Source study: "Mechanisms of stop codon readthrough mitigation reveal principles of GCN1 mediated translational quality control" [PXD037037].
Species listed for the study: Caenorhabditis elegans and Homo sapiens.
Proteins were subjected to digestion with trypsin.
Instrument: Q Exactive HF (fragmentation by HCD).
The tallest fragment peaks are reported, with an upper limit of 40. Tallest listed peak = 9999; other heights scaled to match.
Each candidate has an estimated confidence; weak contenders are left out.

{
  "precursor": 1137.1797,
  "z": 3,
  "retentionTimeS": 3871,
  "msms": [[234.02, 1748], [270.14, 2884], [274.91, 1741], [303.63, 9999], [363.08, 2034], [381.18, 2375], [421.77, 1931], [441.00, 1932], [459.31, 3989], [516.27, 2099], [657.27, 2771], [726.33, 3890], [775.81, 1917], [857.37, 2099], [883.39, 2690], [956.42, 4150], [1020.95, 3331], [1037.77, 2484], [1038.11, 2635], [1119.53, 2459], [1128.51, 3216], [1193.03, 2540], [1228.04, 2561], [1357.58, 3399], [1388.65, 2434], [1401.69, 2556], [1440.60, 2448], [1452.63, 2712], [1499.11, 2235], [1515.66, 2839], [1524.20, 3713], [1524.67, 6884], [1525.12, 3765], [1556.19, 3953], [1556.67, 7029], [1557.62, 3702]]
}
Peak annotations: 459.31 y3 +RRK, 516.27 y8^2, 726.33 y12^2, 956.42 y16^2, 1020.95 y17^2 +E, 1228.04 y21^2, 1556.19 y27^2, 1499.11 y26-17^2, 270.14 internal PAT, 657.27 internal PATEEE
Best match: VVVPATEEEAEVDEFPTDGEM[+15.9949]SAQEEDRRK with an M+1 precursor
Estimated confidence: 45%
Measured neutral mass: 3408.517 Da (M+1 peak)